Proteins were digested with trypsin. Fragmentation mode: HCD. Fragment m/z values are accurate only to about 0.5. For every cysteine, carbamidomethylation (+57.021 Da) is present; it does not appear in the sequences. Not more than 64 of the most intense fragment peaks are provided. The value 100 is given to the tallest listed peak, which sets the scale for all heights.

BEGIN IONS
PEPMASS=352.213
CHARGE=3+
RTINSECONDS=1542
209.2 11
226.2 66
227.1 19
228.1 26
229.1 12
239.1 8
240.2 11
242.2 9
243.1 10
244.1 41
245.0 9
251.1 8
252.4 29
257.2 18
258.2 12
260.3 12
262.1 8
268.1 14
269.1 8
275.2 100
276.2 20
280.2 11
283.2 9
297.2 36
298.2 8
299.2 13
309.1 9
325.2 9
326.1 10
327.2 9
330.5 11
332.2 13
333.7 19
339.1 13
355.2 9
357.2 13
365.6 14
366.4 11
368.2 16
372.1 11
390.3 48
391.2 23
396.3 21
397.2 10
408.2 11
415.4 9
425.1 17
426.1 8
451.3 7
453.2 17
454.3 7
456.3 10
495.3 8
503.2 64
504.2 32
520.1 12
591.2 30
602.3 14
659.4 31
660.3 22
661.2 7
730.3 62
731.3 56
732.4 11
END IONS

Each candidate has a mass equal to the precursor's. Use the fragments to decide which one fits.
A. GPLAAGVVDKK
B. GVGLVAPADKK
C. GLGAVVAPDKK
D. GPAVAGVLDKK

It is D, GPAVAGVLDKK.

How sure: 99%
Assignments: 226.2 = b3 | 257.2 = y2-H2O | 275.2 = y2 | 325.2 = b4 | 330.5 = y6++ | 365.6 = y7++ | 390.3 = y3 | 396.3 = b5 | 415.4 = y8++ | 453.2 = b6 | 503.2 = y4 | 602.3 = y5 | 659.4 = y6